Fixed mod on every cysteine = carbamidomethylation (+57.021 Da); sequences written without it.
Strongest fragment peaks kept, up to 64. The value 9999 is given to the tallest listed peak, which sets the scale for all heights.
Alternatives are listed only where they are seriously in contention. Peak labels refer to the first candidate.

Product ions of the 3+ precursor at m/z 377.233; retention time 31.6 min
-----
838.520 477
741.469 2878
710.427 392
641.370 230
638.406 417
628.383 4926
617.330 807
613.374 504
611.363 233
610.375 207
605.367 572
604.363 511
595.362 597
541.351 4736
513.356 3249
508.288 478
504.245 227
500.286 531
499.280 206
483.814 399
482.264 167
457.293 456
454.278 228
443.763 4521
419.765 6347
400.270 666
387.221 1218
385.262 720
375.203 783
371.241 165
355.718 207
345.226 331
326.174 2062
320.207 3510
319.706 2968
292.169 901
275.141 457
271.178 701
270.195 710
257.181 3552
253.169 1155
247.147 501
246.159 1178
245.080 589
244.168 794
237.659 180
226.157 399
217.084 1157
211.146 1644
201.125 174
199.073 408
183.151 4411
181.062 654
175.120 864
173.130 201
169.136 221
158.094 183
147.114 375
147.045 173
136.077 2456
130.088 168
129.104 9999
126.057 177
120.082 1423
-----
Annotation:
ion	m/z
y_1	147.114
y_2	244.168
y_3	400.270
y_4	513.356
y_4++	257.181
y_5	628.383
y_6	741.469
y_6++	371.241
y_7	838.520
y_7++	419.765
y_8++	483.814
b_2	292.169
b_5	617.330
b_7++	443.763
y_1-H2O	129.104
y_1-NH3	130.088
y_2-H2O	226.157
y_5-H2O	610.375
y_5-NH3	611.363
b_2-NH3	275.141
internal PL-CO	183.151
internal PL	211.146
internal LR	270.195
internal PLD	326.174
internal PLDLR	595.362
immonium Y	136.077
Likeliest peptide: YKPLDLRPK
Estimated confidence: good
Next best: none close
Modifications: none
Chemical formula: C53H88N14O13
Matched intensity: 65%
Backbone bonds with an ion: 8 of 8
Stretches of unproven order: none

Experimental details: Material from Homo sapiens was analysed. Acquired with HCD fragmentation.